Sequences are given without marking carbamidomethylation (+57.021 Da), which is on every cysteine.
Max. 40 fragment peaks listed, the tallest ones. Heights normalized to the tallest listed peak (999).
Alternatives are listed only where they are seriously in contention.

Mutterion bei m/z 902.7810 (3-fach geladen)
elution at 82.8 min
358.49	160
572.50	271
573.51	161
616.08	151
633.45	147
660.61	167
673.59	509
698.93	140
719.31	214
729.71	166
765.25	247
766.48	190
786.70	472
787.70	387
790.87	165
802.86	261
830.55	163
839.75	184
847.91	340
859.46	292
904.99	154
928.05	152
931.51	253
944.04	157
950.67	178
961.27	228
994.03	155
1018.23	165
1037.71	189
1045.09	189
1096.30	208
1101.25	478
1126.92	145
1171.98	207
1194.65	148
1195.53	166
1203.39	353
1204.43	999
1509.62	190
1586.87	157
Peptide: unidentified

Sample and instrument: The peptides result from digestion with trypsin. Acquisition: CID on LTQ Orbitrap Elite. Fragment masses are of low resolution, good to about 0.5 m/z.